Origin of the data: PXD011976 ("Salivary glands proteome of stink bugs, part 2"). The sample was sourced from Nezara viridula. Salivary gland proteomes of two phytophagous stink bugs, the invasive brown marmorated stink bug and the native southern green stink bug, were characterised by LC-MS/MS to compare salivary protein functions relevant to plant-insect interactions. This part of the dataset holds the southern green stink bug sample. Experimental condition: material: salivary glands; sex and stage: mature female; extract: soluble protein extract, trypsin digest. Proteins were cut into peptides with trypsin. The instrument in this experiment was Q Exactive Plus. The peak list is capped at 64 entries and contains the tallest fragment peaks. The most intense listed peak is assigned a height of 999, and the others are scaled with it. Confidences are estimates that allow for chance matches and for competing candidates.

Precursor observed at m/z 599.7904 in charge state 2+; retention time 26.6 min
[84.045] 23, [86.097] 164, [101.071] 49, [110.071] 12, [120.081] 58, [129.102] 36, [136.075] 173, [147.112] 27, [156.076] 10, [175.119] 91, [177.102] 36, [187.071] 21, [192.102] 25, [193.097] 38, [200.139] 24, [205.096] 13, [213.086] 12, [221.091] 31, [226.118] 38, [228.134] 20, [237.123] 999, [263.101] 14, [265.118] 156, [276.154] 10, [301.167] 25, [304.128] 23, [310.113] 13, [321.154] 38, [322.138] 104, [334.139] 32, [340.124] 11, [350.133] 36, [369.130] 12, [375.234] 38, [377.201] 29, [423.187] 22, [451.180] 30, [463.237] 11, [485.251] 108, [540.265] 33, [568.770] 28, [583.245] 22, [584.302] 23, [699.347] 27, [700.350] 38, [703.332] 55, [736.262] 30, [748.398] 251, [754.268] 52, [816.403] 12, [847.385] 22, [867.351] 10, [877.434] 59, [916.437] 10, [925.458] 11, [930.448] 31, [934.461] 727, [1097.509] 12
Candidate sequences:
#1 TYGEFPETVR (very high)
Mods: none
Chemical formula: C54H79N13O18
Calculated monoisotopic mass: 1197.5666 Da
Explained intensity: 74%
Cleavages seen: 6 of 9
Source protein: Eukaryotic translation initiation factor 4C (NEZAVI_LOCUS15363, A0A9P0HSZ9)
Order not fixed by the main ion series: T1-Y2, P6-E7, T8-V9
Assigned peaks: 84.045 immonium E-H2O | 120.081 immonium F | 136.075 immonium Y | 175.119 y1+ | 187.071 int(GE) | 193.097 int(YG-CO) | 221.091 int(YG) | 237.123 a2+ | 265.118 b2+ | 301.167 y5++ | 304.128 b3-H2O+ | 322.138 b3+ | 334.139 int(GEF) | 350.133 int(YGE) | 375.234 y3+ | 423.187 a4+ | 451.180 b4+ | 540.265 y9-H2O++ | 584.302 y5-NH3+ | 748.398 y6+ | 877.434 y7+ | 934.461 y8+